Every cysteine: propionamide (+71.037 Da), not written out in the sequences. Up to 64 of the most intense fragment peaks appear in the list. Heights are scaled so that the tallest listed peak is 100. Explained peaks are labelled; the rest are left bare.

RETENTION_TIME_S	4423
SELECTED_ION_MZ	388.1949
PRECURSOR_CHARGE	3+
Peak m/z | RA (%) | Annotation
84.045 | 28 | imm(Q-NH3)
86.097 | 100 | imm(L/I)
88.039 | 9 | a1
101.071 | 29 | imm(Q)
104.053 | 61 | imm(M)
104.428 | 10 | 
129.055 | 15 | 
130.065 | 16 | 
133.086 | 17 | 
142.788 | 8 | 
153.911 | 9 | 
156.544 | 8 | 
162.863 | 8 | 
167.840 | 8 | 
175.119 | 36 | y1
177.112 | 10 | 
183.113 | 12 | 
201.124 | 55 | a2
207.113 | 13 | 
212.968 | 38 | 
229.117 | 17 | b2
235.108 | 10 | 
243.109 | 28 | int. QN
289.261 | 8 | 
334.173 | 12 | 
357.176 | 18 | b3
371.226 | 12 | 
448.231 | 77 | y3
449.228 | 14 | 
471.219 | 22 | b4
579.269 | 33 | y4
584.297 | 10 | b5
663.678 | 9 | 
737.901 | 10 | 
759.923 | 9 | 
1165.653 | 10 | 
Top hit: DLQNLMSWR
Posterior probability: 99%
Chemical formula: C50H79N15O15S
Monoisotopic mass: 1161.5601 Da
Cleavages seen: 6 of 8
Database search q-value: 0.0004
Protein's organism: Bos taurus
Residues whose order the peaks leave open: D1-L2, S7-W8

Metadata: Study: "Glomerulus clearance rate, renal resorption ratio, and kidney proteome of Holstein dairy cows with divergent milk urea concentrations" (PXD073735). Organism: Bos taurus. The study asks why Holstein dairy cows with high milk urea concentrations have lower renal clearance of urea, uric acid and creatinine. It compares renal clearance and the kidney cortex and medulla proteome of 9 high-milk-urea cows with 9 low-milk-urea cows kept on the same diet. Sample conditions: strain: German Holstein; material: kidney cortex and medulla; medium: total mixed ration, 15% crude protein. The proteins had been digested by trypsin. The peptides were measured on Q Exactive HF.